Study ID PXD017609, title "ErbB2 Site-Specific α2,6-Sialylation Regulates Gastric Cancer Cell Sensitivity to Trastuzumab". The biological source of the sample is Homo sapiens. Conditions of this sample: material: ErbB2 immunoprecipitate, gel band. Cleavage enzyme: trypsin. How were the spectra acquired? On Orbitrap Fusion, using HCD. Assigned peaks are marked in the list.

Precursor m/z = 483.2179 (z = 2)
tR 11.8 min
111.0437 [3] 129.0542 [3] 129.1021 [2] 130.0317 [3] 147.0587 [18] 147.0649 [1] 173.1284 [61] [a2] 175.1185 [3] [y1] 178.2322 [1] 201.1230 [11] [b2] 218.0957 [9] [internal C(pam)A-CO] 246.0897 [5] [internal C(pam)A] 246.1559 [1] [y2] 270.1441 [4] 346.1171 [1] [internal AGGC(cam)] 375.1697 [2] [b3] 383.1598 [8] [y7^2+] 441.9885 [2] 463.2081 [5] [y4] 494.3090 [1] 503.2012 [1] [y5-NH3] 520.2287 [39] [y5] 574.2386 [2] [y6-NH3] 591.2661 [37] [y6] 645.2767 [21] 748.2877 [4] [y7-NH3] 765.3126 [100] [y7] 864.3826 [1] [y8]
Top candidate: TVC(pam)AGGC(cam)AR 90%
Modifications: propionamide on C3 and carbamidomethylation on C7 | Elemental formula: C36H64N14O13S2 | Calculated monoisotopic mass: 964.4219 Da | Bonds covered: 7 of 8 | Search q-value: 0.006 | Source protein: Receptor tyrosine-protein kinase erbB-2 (ERBB2, P04626) | Protein's organism: Homo sapiens